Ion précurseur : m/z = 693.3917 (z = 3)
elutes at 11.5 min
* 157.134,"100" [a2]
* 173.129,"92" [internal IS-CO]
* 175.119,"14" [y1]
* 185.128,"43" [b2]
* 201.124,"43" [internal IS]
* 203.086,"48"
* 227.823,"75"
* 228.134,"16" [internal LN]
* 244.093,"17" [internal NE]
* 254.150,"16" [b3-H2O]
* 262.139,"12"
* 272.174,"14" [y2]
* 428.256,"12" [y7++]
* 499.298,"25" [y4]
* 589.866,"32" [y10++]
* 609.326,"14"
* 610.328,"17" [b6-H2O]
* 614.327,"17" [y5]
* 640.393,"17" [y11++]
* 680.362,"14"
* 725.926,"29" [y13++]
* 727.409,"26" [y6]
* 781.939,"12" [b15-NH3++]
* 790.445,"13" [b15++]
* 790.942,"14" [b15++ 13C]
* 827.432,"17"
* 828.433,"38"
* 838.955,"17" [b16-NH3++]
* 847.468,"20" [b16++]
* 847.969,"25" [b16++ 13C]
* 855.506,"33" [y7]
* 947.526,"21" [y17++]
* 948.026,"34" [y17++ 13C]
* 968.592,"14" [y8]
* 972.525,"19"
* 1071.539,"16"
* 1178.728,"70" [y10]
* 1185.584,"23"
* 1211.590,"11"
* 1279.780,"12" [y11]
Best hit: AISLNEGNTPLIKLDNIPR (confidence 99%)
Modified residues: none | Chemical formula: C91H156N26O29 | Calculated monoisotopic mass: 2077.1532 Da | Share of listed intensity explained: 74% | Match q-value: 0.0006 | Measured neutral mass: 2077.153 Da | Stretches of unproven order: A1-I2, S3-E6, G7-N8, P10-L11

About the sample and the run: The sample was digested using trypsin. Spectra from Orbitrap Exploris 240.